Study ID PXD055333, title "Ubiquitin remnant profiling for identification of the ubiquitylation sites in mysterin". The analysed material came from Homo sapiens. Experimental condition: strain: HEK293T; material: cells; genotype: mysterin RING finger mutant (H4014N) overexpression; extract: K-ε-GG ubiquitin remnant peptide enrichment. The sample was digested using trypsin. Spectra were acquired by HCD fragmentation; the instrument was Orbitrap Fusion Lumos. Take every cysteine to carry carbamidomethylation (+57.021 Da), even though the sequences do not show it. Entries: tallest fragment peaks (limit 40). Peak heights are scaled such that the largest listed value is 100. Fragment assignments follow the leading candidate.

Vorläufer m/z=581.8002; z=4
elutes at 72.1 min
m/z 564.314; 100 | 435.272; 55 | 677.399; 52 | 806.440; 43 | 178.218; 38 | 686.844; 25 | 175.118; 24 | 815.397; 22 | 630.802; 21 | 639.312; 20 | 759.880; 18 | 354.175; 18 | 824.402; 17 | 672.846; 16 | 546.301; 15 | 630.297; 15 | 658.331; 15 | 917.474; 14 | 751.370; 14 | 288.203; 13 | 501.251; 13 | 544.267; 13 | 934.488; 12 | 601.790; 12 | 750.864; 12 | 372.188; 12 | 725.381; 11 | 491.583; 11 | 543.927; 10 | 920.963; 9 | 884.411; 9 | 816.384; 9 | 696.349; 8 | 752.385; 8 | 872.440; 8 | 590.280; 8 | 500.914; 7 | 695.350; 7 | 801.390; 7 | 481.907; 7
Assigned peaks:
y1 175.118
y2 288.203
y3 435.272
y4 564.314
y5 677.399
y6 806.440
y7 934.488
y12++ 725.381
b2 372.188
b10++ 639.312
b12++ 759.880
b13++ 824.402
y4-H2O 546.301
y7-NH3 917.474
b2-H2O 354.175
b9-H2O++ 601.790
b10-H2O++ 630.297
b11-H2O++ 686.844
b12-H2O++ 750.864
b12-NH3++ 751.370
b13-H2O++ 815.397
b14-NH3++ 872.440
b10-H2O++ 13C 630.802
Match: EK[GG]IDFQHAHGLQELEFIR
Certainty: 0.99
Molecular formula: C104H158N30O31 | Calculated mass: 2323.1709 Da | Precursor mass error: +0.3 ppm | Share of listed intensity explained: 74% | Backbone bonds with an ion: 10 of 17 | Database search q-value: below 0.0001 | Source protein: E3 SUMO-protein ligase ZNF451 (ZNF451, Q9Y4E5) | Order not shown by the fragments: E1-K2, I3-Q6, H7-G10